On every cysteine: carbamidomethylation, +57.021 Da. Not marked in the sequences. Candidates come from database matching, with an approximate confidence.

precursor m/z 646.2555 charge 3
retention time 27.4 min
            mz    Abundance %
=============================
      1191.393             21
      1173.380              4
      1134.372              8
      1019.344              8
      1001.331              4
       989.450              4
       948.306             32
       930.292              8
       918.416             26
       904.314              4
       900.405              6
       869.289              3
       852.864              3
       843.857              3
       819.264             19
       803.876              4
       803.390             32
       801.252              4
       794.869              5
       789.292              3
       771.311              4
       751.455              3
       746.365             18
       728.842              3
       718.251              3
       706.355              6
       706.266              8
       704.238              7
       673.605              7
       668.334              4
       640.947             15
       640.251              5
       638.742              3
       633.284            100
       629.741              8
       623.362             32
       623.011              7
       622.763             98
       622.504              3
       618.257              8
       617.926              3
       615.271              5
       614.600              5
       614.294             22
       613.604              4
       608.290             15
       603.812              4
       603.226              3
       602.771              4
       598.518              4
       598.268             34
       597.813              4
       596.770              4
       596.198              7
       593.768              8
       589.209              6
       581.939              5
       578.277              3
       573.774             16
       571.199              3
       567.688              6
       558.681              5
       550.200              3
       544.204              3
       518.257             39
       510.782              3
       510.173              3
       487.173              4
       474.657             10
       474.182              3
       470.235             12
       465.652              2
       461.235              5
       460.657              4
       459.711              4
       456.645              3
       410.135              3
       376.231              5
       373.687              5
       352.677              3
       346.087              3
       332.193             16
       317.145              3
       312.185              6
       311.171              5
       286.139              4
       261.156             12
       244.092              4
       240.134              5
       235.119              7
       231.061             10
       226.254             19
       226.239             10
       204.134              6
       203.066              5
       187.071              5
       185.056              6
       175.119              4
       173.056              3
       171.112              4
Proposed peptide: DDDKDDDEADGLDGEAGGK
Assignment confidence: high
Calculated mass: 1935.7454 Da
Termini: one end was not made by the enzyme
Stretches of unproven order: G18-K19
Interpreted peaks:
| m/z | ion |
|---|---|
| 171.11 | int GL |
| 173.06 | int DG |
| 187.07 | int AD |
| 203.07 | a2 |
| 204.13 | y2 |
| 231.06 | b2 |
| 244.09 | int ADG |
| 261.16 | y3 |
| 286.14 | int DGL |
| 317.15 | y7²⁺ |
| 332.19 | y4 |
| 346.09 | b3 |
| 373.69 | y8²⁺ |
| 410.14 | b7²⁺ |
| 459.71 | y10²⁺ |
| 461.24 | y5 |
| 465.65 | b8-H2O²⁺ |
| 474.18 | b4 |
| 474.66 | b8²⁺ |
| 510.17 | b9²⁺ |
| 518.26 | y6 |
| 558.68 | b10-H2O²⁺ |
| 567.69 | b10²⁺ |
| 571.20 | b5-H2O |
| 589.21 | b5 |
| 596.20 | b11²⁺ |
| 615.27 | y7-H2O |
| 633.28 | y7 |
| 640.25 | precursor-H2O³⁺ |
| 704.24 | b6 |
| 746.37 | y8 |
| 801.25 | b7-H2O |
| 803.39 | y9 |
| 819.26 | b7 |
| 900.41 | y10-H2O |
| 918.42 | y10 |
| 930.29 | b8-H2O |
| 948.31 | b8 |
| 989.45 | y11 |
| 1001.33 | b9-H2O |
| 1019.34 | b9 |
| 1134.37 | b10 |
| 1173.38 | b11-H2O |
| 1191.39 | b11 |

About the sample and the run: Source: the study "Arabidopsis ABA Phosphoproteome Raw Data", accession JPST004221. The sample material stems from Arabidopsis thaliana. Sample details: strain: Col-0; genotype: wild type; material: shoot; treatment: abscisic acid (ABA); dose: 50 µM; time: 90 min; extract: phosphopeptide enrichment (HAMMOC). Protease used: trypsin. Spectra were recorded on Q Exactive using HCD fragmentation.